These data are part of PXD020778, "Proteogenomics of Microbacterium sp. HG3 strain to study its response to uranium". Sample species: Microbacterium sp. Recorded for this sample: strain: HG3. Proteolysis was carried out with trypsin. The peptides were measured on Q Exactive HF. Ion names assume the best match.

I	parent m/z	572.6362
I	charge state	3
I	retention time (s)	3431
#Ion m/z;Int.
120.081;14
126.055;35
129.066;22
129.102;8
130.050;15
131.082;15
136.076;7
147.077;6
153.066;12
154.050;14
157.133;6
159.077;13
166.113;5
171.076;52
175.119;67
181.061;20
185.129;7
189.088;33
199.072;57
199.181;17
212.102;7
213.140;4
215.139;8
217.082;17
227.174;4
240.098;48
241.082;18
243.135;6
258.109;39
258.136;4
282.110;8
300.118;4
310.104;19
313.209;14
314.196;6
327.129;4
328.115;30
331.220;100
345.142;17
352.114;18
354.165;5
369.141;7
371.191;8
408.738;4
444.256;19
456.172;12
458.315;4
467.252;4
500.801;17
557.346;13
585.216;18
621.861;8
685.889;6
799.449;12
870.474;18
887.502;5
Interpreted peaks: [(129.07, "int AG"), (131.08, "int GT-CO"), (157.13, "int IA-CO"), (159.08, "int GT"), (166.11, "y2++"), (175.12, "y1+"), (185.13, "int IA"), (189.09, "a2+"), (199.07, "b2-H2O+"), (199.18, "int LI-CO"), (215.14, "int TL"), (217.08, "b2+"), (227.17, "int LI"), (240.10, "int EQ-H2O"), (243.14, "int EL"), (258.11, "int EQ"), (313.21, "y2-H2O+"), (314.20, "y2-NH3+"), (327.13, "int SEQ-H2O"), (328.12, "b3-H2O+"), (331.22, "y2+"), (345.14, "int SEQ"), (371.19, "int QEL"), (408.74, "y7++"), (444.26, "y8++"), (456.17, "b4-H2O+"), (500.80, "y9++"), (557.35, "y10++"), (585.22, "b5-H2O+"), (621.86, "y11++"), (685.89, "y12++"), (799.45, "y7-NH3+"), (870.47, "y8-NH3+"), (887.50, "y8+")]
Call: ESEQELIAGTLVDRR [0.99]
Formula: C71H122N22O27; Monoisotopic mass: 1714.8850 Da; Bonds covered: 9 of 14; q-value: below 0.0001; Residues whose order the peaks leave open: E1-S2, G9-D13